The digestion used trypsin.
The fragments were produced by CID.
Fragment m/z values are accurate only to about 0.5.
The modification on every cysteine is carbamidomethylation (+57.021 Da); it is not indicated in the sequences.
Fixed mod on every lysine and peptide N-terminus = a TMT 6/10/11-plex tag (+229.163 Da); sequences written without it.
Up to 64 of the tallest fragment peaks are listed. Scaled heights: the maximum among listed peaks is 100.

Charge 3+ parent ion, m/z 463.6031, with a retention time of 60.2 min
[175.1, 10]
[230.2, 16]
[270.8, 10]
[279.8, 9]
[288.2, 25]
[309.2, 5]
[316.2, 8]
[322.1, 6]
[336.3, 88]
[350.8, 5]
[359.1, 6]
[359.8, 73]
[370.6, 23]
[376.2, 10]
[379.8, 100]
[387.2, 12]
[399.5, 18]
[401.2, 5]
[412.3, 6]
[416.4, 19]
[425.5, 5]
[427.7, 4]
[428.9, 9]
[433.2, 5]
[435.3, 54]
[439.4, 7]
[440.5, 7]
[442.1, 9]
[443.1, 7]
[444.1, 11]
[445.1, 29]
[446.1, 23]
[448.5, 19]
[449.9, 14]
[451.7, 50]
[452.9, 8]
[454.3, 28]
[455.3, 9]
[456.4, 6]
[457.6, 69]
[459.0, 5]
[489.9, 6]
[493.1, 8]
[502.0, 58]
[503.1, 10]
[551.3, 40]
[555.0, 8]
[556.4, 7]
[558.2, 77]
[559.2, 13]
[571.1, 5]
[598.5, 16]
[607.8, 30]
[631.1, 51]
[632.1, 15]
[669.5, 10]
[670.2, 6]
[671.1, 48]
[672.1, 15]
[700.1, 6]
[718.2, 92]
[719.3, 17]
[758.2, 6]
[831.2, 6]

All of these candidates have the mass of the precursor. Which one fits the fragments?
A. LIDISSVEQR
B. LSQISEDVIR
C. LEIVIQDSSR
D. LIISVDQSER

Choice B, LSQISEDVIR.

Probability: 99%
Peaks accounted for: 175.1 [y1], 288.2 [y2], 387.2 [y3], 502.0 [y4], 631.1 [y5], 316.2 [y5 2+], 718.2 [y6], 359.8 [y6 2+], 831.2 [y7], 416.4 [y7 2+], 558.2 [b3], 671.1 [b4], 758.2 [b5], 379.8 [b5 2+], 444.1 [b6 2+], 551.3 [b8 2+], 607.8 [b9 2+], 700.1 [y6-H2O], 370.6 [b5-H2O 2+], 435.3 [b6-H2O 2+], 457.6 [parent-H2O 3+], 503.1 [y4 M+1], 559.2 [b3 M+1], 632.1 [y5 M+1], 672.1 [b4 M+1], 719.3 [y6 M+1]